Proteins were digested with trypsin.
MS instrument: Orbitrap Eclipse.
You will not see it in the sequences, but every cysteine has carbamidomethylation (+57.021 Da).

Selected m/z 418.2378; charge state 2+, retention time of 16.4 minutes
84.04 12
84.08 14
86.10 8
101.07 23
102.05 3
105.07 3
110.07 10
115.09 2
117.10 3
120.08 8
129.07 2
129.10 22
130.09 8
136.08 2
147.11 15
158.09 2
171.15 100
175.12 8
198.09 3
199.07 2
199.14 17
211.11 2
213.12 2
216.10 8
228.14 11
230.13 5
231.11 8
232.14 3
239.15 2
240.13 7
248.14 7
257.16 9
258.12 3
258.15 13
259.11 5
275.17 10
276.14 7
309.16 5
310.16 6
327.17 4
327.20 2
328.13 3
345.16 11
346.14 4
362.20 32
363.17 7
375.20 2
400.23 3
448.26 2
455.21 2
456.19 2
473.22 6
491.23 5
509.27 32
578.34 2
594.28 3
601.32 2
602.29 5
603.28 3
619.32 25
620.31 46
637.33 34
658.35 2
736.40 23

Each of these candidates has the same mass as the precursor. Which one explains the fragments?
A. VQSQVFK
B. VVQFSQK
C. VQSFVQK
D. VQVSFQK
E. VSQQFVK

Selected: B, VVQFSQK.

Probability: 0.99
Peak assignments: immonium Q-NH3 = 84.04; immonium K-NH3 = 84.08; immonium Q = 101.07; immonium F = 120.08; y1-H2O = 129.10; y1-NH3 = 130.09; y1 = 147.11; a2 = 171.15; internal-SQ-H2O = 198.09; b2 = 199.14; internal-SQ = 216.10; internal-VQ = 228.14; internal-QF-CO = 248.14; y2-H2O = 257.16; y2-NH3 = 258.15; y2 = 275.17; internal-QF = 276.14; y5-H2O++ = 310.16; b3 = 327.20; internal-QFS-H2O = 345.16; y3 = 362.20; internal-QFS = 363.17; internal-VQF = 375.20; internal-QFSQ = 491.23; y4 = 509.27; y5-H2O = 619.32; y5-NH3 = 620.31; y5 = 637.33; y6 = 736.40